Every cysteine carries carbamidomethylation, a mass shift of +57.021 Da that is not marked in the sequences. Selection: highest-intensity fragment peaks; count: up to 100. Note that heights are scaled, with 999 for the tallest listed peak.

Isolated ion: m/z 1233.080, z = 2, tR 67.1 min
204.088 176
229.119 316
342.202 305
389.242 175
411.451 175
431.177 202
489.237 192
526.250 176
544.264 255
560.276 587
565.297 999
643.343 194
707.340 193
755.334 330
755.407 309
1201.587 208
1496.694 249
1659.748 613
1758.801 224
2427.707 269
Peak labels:
mz,ion
1659.75,y13
560.28,b5
229.12,b2
342.20,b3
1496.69,y12
1758.80,y14
643.34,b6-CH4SO
707.34,b6
489.24,b4
389.24,y3
Peptide candidates:
1. DLLM[+15.9949]AFVYFDQSHCGYLLEK | very likely
Molecular formula: C113H165N25O33S2
Theoretical neutral mass: 2464.1443 Da
Explained intensity: 50%
Backbone bonds with an ion: 8 of 19
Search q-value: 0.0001
Precursor neutral mass: 2464.145 Da

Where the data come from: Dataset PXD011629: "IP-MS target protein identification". Monoclonal antibodies were used to immunoprecipitate their target proteins from cell culture extracts, maize or zebrafish tissue lysates. The specific bands, identified by comparison with a negative antibody control on SDS-PAGE and Western blot, were excised and analysed by LC-MS/MS to identify the antigen. Conditions of this sample: material: SDS-PAGE gel band of immunoprecipitate; treatment: immunoprecipitation with monoclonal antibody; extract: antibody pull-down, in-gel digest. Protease used: trypsin. Precursors were fragmented using HCD.